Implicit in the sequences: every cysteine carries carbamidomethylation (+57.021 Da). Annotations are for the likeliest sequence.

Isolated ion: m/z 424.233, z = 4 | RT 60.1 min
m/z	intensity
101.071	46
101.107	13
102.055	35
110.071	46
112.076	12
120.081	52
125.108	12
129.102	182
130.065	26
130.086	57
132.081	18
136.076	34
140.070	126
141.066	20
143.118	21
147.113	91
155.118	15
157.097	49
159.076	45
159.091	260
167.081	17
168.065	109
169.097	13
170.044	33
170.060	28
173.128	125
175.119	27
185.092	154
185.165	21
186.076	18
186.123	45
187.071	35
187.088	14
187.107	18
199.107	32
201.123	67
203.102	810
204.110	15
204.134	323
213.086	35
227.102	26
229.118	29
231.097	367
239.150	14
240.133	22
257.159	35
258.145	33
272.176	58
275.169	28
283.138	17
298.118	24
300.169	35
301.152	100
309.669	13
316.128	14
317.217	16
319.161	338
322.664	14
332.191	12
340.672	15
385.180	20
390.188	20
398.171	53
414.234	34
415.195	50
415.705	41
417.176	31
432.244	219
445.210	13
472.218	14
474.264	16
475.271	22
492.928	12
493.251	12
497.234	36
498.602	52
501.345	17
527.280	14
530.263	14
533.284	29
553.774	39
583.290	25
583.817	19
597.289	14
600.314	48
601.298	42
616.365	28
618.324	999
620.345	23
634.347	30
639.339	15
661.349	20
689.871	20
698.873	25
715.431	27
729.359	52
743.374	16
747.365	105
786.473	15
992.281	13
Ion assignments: 101.071 is immonium Q, 101.107 is immonium K, 102.055 is immonium E, 110.071 is immonium H, 129.102 is y1-H2O, 130.086 is y1-NH3, 147.113 is y1, 173.128 is a2, 201.123 is b2, 257.159 is y2-H2O, 258.145 is y2-NH3, 275.169 is y2, 300.169 is y5-NH3++, 498.602 is y13+++, 501.345 is y4, 597.289 is b11++, 616.365 is y5, 634.347 is y11++, 639.339 is b6-NH3, 689.871 is y12-H2O++, 698.873 is y12++, 715.431 is y6, 786.473 is y7
Suggested sequence: LSPETKDHAVDLIQK
Est. probability: 90%
Mods: none
Molecular formula: C74H124N20O25
Calculated monoisotopic mass: 1692.9046 Da
Matched intensity: 16%
Cleavages seen: 9 of 14
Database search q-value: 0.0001
From protein: Complement C4-B (C4b, P01029)
Position in protein: 1033-1047
Order not fixed by the main ion series: L1-S2, T5-H8

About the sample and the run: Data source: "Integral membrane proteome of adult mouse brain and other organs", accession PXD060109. Sample species: Mus musculus. Sample details: genotype: wild type; material: spleen; extract: integral membrane fraction (carbonate-extracted); time: adult. Digestion of the proteins employed trypsin.